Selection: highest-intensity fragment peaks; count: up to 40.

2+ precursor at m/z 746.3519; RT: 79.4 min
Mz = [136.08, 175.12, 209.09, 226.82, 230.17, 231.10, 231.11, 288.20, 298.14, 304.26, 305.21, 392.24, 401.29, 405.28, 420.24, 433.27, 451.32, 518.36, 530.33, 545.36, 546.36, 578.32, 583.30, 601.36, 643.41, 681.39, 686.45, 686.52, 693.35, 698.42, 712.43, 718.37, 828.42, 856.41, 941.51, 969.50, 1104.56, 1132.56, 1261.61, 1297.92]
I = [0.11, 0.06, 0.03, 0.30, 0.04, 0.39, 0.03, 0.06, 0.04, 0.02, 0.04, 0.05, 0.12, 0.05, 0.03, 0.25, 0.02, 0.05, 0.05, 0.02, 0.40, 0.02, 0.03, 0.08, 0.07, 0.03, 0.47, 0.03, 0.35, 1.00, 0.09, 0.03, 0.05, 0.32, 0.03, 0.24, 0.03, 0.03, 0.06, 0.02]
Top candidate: [TMTpro]-SWDYLYEPD
Confidence in the match: confident, 99%
Competing matches: nothing close
Modified residues: a TMTpro tag on the N-terminus | Theoretical neutral mass: 1490.6890 Da | Error: +0.2 ppm
Peak identities:
| m/z | ion |
|---|---|
| 231.10 | y2 |
| 392.24 | b1 |
| 578.32 | b2 |
| 693.35 | b3 |
| 856.41 | b4 |
| 969.50 | b5 |
| 1132.56 | b6 |
| 1261.61 | b7 |
| 828.42 | a4 |
| 941.51 | a5 |
| 1104.56 | a6 |
| 136.08 | imm. Y |
| 305.21 | cleaved tag |

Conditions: Protease for the digest: trypsin. The spectra were recorded on Orbitrap Fusion Lumos.